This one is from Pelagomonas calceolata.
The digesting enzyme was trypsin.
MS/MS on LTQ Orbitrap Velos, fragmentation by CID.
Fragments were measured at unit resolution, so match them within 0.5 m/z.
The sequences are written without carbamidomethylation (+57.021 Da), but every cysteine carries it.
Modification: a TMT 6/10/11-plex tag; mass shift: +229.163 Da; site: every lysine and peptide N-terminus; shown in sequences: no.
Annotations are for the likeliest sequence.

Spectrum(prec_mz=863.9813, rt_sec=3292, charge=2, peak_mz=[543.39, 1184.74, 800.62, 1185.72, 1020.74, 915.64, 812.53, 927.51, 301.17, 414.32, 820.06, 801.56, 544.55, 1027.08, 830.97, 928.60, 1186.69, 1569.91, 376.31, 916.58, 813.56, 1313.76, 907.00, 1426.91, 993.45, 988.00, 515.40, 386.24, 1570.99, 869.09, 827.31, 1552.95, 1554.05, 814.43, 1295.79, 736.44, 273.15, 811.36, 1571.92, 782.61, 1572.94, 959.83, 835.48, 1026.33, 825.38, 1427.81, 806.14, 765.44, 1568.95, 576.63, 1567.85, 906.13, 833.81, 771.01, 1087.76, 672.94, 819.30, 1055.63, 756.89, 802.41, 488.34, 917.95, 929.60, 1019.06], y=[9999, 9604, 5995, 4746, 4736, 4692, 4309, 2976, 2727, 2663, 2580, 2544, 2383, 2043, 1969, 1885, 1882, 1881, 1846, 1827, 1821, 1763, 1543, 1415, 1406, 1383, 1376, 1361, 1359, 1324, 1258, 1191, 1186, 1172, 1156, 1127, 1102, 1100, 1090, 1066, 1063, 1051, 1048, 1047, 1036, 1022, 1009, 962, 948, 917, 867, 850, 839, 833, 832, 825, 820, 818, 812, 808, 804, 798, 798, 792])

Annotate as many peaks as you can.
y4 (488.34) | y7 +QLA (800.62) | y8 +D (915.64) | y10 +GD (1087.76) | y11 +P (1184.74) | y12 +E (1313.76) | y13 +I (1426.91) | b1 +A (301.17) | b2 +I (414.32) | b3 +E (543.39) | b6 +PGD (812.53) | b7 +D (927.51) | b8 +Q (1055.63) | b13 (1552.95) | y7-H2O (782.61) | a3 (515.40) | y7 iso1 (801.56) | b6 iso1 (813.56) | y8 iso1 (916.58) | b7 iso1 (928.60) | y11 iso1 (1185.72) | y13 iso1 (1427.81) | b13 iso1 (1554.05)

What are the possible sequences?
AIEPGDDQLATIVR
Reliability: almost certain
Alternative assignments: n/a

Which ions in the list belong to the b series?
b1, b2, b3, b6, b7, b8 and b13.